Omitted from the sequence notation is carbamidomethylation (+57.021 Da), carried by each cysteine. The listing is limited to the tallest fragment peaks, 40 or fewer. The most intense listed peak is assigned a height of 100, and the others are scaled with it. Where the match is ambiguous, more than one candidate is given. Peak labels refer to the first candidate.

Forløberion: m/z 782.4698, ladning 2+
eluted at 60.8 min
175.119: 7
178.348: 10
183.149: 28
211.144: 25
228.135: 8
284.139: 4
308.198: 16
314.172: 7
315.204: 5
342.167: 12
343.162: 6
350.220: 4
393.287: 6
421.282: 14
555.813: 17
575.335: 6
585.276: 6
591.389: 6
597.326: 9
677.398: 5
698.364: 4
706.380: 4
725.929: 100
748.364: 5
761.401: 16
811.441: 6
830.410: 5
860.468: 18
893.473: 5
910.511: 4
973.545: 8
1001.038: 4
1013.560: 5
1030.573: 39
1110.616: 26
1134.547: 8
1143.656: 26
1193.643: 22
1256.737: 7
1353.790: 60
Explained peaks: 175.119 -> y_1, 183.149 -> a_2, 211.144 -> b_2, 308.198 -> b_3, 343.162 -> internal-VGEG, 393.287 -> a_4, 421.282 -> b_4, 575.335 -> y_5, 591.389 -> b_6, 677.398 -> y_13(2+), 725.929 -> y_14(2+), 761.401 -> y_7, 860.468 -> y_8, 973.545 -> y_9, 1030.573 -> y_10, 1143.656 -> y_11, 1256.737 -> y_12, 1353.790 -> y_13
Top candidate: IPPIIGIVGEGLMVR (confident, 99%)
Mods: none; Formula: C72H126N18O18S; Monoisotopic mass: 1562.9218 Da; Error: +2.1 ppm; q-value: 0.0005
Likely interfering peptide: KGGAFTGEVSAEMLVNLDIPWVILGHSER [z=4] - 585.276 -> y_5, 748.364 -> b_8, 811.441 -> y_7, 910.511 -> y_8, 1134.547 -> b_12, 1193.643 -> y_10

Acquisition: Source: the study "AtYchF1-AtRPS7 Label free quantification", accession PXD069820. Organism: Arabidopsis thaliana. Recorded for this sample: material: whole seedlings; time: 11 days old. Proteins were digested with trypsin. Fragmentation was carried out by HCD, with Orbitrap Fusion Lumos as the instrument.